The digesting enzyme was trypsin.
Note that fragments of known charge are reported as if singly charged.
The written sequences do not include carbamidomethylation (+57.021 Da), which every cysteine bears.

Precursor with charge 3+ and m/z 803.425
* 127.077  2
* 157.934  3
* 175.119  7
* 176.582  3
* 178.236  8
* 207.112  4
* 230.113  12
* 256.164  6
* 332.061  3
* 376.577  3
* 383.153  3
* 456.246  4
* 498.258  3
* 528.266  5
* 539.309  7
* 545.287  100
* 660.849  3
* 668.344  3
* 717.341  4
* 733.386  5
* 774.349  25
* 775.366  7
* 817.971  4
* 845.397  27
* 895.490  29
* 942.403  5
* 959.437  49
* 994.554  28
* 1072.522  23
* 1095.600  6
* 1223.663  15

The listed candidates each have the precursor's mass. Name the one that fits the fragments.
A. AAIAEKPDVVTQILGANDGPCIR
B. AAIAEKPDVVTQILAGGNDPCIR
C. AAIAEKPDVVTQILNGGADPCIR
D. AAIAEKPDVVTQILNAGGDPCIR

Choose D, AAIAEKPDVVTQILNAGGDPCIR.

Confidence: 0.99
Peak labels:
y1	175.12
internal TQ	230.11
b3	256.16
b5	456.25
y4-NH3	528.27
b11-H2O(2+)	539.31
y4	545.29
y6	717.34
y7	774.35
b16(2+)	817.97
y8	845.40
b9	895.49
y9-NH3	942.40
y9	959.44
b10	994.55
y10	1072.52
b11	1095.60
b12	1223.66